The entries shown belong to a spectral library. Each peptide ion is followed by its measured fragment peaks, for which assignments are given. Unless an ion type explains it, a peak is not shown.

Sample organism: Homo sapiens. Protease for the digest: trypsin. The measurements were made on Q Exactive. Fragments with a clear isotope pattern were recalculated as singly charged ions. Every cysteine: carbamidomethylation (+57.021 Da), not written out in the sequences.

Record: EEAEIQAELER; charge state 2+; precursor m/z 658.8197
101.0715; 67 (immonium Q)
102.0555; 36 (a1)
158.0926; 17 (y1-NH3)
175.1196; 100 (y1)
231.0976; 21 (a2)
241.0822; 23 (b2-H2O)
259.0921; 17 (b2)
304.1615; 15 (y2)
312.1200; 30 (b3-H2O)
417.2467; 17 (y3)
441.1613; 16 (b4-H2O)
546.2924; 12 (y4)
617.3284; 43 (y5)
728.3621; 17 (y6-NH3)
745.3868; 53 (y6)
858.4696; 42 (y7)
987.5090; 14 (y8)
1058.5498; 22 (y9)
Posterior probability: 99%

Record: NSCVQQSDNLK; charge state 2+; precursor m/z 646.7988
101.0718; 19 (immonium Q)
129.1027; 79 (y1-H2O)
130.0865; 31 (y1-NH3)
133.0434; 92 (immonium C(cam))
147.1131; 76 (y1)
174.0882; 54 (a2)
202.0829; 60 (b2)
216.0986; 12 (internal-QS)
232.1131; 39 (internal-CV-CO)
248.0706; 21 (internal-SC)
260.1079; 18 (internal-CV)
260.1974; 27 (y2)
344.1044; 20 (b3-H2O)
345.0869; 25 (b3-NH3)
362.1138; 78 (b3)
374.2414; 24 (y3)
489.2706; 13 (y4)
576.2995; 82 (y5)
686.3425; 11 (y6-H2O)
687.3350; 32 (y6-NH3)
704.3630; 47 (y6)
814.4045; 27 (y7-H2O)
815.3945; 100 (y7-NH3)
832.4229; 45 (y7)
931.4876; 60 (y8)
1091.5186; 25 (y9)
Posterior probability: 99%

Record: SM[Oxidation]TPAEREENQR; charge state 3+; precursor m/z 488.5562
101.0716; 9 (immonium Q)
102.0554; 7 (immonium E)
112.0874; 5 (immonium R-NH3)
158.0931; 5 (y1-NH3)
171.0773; 8 (b2-CH4SO)
175.1197; 23 (y1)
235.0755; 18 (b2)
272.1246; 6 (b3-CH4SO)
286.1501; 3 (y2-NH3)
336.1251; 3 (b3)
416.2099; 5 (y6++)
417.2204; 6 (y3)
960.4447; 6 (y7)
1031.4866; 17 (y8)
1111.5177; 8 (y9-NH3)
1128.5410; 100 (y9)
1211.5806; 8 (y10-H2O)
1229.5876; 33 (y10)
Posterior probability: 99%

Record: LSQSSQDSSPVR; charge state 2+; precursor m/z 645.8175
101.0715; 66 (immonium Q)
158.0929; 4 (y1-NH3)
173.1290; 24 (a2)
175.1196; 48 (y1)
183.1131; 8 (b2-H2O)
198.0880; 16 (internal-SQ-H2O)
201.1238; 17 (b2)
216.0983; 39 (internal-SQ)
274.1880; 4 (y2)
285.1198; 10 (internal-SQS-H2O)
303.1304; 11 (internal-SQS)
311.1724; 14 (b3-H2O)
313.1147; 4 (internal-SQD-H2O)
329.1818; 4 (b3)
331.1264; 5 (internal-SQD)
354.2132; 11 (y3-NH3)
371.2405; 33 (y3)
416.2139; 6 (b4)
458.2737; 21 (y4)
545.3044; 70 (y5)
660.3326; 50 (y6)
771.3654; 10 (y7-NH3)
788.3917; 34 (y7)
858.4016; 5 (y8-NH3)
875.4225; 65 (y8)
944.4376; 13 (y9-H2O)
962.4542; 100 (y9)
1072.5040; 40 (y10-H2O)
1073.4825; 12 (y10-NH3)
1090.5146; 11 (y10)
1177.5479; 6 (y11)
Posterior probability: 99%

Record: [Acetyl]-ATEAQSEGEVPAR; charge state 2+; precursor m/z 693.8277
101.0714; 70 (immonium Q)
102.0556; 17 (immonium E)
175.1194; 73 (y1)
197.0924; 31 (b2-H2O)
215.1026; 24 (b2)
287.1359; 29 (internal-AQS)
326.1346; 67 (b3-H2O)
343.2087; 97 (y3)
344.1421; 100 (b3)
415.1828; 31 (b4)
416.1800; 65 (internal-EAQS)
442.2764; 39 (y4)
628.3465; 36 (y6)
757.3840; 23 (y7)
844.4139; 54 (y8)
972.4771; 19 (y9)
1043.5013; 17 (y10)
Posterior probability: 99%

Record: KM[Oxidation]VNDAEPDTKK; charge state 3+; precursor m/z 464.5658
102.0553; 61 (immonium E)
129.1025; 67 (y1-H2O)
130.0863; 7 (y1-NH3)
147.1128; 14 (y1)
212.1389; 16 (b2-CH4SO)
275.2092; 6 (y2)
285.6665; 11 (y5-H2O++)
302.6425; 9 (b5++)
314.1341; 16 (internal-PDT)
358.2456; 2 (y3-H2O)
375.2037; 5 (b3)
376.2568; 25 (y3)
442.2291; 7 (internal-PDTK)
472.2235; 4 (b4-NH3)
473.2701; 2 (y4-H2O)
489.2477; 5 (b4)
491.2819; 10 (y4)
540.2763; 17 (b5-CH4SO)
570.3248; 4 (y5-H2O)
587.2547; 5 (b5-NH3)
588.3347; 100 (y5)
604.2766; 61 (b5)
658.2896; 4 (b6-NH3)
675.3104; 17 (b6)
699.3669; 6 (y6-H2O)
Posterior probability: 99%